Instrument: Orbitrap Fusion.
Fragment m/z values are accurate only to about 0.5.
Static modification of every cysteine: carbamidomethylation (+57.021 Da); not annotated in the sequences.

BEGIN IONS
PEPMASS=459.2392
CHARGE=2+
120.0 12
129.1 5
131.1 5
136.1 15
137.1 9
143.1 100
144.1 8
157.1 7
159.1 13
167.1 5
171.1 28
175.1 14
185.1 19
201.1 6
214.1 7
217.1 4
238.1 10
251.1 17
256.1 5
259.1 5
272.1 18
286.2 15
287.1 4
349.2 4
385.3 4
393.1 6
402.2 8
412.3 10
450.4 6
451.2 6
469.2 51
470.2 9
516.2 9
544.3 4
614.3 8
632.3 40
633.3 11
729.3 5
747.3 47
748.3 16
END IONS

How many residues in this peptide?
9 residues in total.

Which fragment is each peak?
185.1 -> y1 +R[+10.0083], 256.1 -> y2 +A, 412.3 -> y4 +GV, 469.2 -> y5 +G, 632.3 -> y6 +Y, 747.3 -> y7 +D, 171.1 -> b2 +GL, 286.2 -> b3 +D, 167.1 -> y1-18, 238.1 -> y2-18, 614.3 -> y6-18, 729.3 -> y7-18, 143.1 -> a2, 450.4 -> precursor-18^2, 136.1 -> Y immonium, 470.2 -> y5 M+1, 633.3 -> y6 M+1, 748.3 -> y7 M+1

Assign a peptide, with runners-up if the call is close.
GLDYGGVAR[+10.0083]
Confidence: 99%

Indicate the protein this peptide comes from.
E3 ubiquitin-protein ligase Itchy homolog (ITCH, Q96J02), residues 586 to 594; number of other genes with the same peptide: 4.